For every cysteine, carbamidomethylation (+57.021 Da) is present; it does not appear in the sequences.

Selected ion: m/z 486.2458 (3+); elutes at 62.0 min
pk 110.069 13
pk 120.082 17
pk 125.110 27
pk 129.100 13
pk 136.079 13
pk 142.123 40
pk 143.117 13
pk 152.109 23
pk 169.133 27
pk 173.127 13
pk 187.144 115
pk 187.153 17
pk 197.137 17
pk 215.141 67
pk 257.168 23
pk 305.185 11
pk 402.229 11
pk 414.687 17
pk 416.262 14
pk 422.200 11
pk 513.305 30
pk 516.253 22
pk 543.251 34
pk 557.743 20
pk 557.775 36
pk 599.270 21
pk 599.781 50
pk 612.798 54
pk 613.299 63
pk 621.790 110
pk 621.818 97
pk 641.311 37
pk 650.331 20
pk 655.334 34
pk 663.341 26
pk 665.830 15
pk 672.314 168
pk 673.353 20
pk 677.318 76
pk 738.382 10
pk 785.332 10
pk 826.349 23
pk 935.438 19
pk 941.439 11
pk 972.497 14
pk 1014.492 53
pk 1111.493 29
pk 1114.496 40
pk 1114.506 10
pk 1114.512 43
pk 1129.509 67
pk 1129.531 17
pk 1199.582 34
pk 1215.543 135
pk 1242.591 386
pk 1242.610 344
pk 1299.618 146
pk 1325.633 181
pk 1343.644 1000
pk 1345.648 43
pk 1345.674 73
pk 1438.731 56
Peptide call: unidentified

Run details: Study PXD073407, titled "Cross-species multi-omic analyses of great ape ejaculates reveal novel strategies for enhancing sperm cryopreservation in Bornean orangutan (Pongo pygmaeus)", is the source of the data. Organisms in this study: Pan troglodytes and Pongo pygmaeus. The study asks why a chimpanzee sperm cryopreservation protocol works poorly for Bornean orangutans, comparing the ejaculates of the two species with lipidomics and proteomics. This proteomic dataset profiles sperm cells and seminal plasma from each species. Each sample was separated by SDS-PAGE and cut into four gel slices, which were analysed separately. Proteins were cut into peptides with trypsin. The mass spectrometer used for acquisition was Orbitrap Fusion.